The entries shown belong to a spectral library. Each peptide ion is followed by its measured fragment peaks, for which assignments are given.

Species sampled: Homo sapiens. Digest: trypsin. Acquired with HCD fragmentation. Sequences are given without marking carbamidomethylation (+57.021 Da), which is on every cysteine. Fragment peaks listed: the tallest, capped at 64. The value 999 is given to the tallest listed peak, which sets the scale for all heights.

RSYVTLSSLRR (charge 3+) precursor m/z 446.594
815.476, 161 <y7-NH3>
795.514, 104
730.907, 51
720.404, 173 <b6>
714.432, 165 <y6-NH3>
678.375, 87
667.415, 924
649.400, 127
648.315, 55
639.862, 310
622.659, 53
618.369, 281 <y5>
607.322, 588 <b5>
601.341, 737 <y5-NH3>
598.847, 359
591.336, 921 <y10^2+>
589.308, 380 <b5-H2O>
582.331, 282 <b10^2+>
579.322, 94 <a5>
570.363, 52
563.296, 95
558.338, 85
549.310, 418
547.819, 134 <y9^2+>
540.313, 101
531.338, 118 <y4>
515.303, 128
514.313, 240 <y4-NH3>
506.273, 561 <b4>
478.275, 122 <a4>
466.286, 54 <y8^2+>
462.267, 85
440.919, 999 <parent-NH3^3+>
440.589, 480 <parent-H2O^3+>
436.590, 192
431.920, 156
427.279, 96 <y3-NH3>
426.912, 128
416.754, 107 <y7^2+>
407.205, 311 <b3>
366.230, 92 <y6^2+>
345.214, 260
333.181, 55
323.208, 205
309.687, 93 <y5^2+>
271.140, 131
260.143, 149
207.113, 381
199.144, 92
197.128, 124
185.164, 53
175.119, 733 <y1>
172.072, 96
171.149, 276
157.108, 134 <y1-H2O>
147.113, 216
143.082, 409
136.076, 151 <immonium Y>
130.086, 144
129.102, 563
120.081, 209
115.087, 854
112.087, 222 <immonium R-NH3>
110.071, 288
Certainty: 99%

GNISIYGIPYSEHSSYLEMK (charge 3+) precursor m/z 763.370
1640.755, 55 <y14>
1526.686, 49
1470.659, 999 <y12>
1452.652, 80 <y12-H2O>
1373.604, 109 <y11>
1324.555, 90
1210.544, 204 <y10>
1193.512, 211 <y10-NH3>
1132.651, 84
1123.520, 85 <y9>
1114.593, 62
1064.464, 99
1057.539, 58
994.464, 221 <y8>
970.492, 50
959.473, 111
951.385, 65
945.485, 53
936.528, 53
933.383, 58
902.923, 198 <y15^2+ isotope>
902.417, 153 <y15^2+>
893.926, 55
857.411, 179 <y7>
852.414, 97
847.409, 63
823.443, 74
820.886, 125 <y14^2+>
792.377, 81 <y13^2+>
770.375, 52 <y6>
747.867, 62
735.832, 898 <y12^2+>
726.826, 93 <y12-H2O^2+>
710.358, 161
614.253, 62 <int PYSEH>
605.777, 63 <y10^2+>
597.261, 52 <y10-NH3^2+>
573.301, 109
516.282, 65
507.755, 61
506.297, 55
467.261, 95 <b5-H2O>
450.235, 67
444.190, 50
422.246, 93
421.208, 203 <int SIYG>
419.265, 64
403.196, 105
372.188, 117 <b4>
355.160, 98 <b4-NH3>
354.178, 246 <b4-H2O>
337.151, 230
334.176, 178 <int IYG>
309.157, 60
285.156, 132 <b3>
278.154, 196 <y2>
261.123, 78 <int PY>
257.161, 116 <a3>
240.135, 99
233.128, 113 <int PY-CO>
221.093, 80 <int YG>
201.124, 108 <int IS>
173.129, 92 <int IS-CO>
172.072, 437 <b2>
Certainty: 99%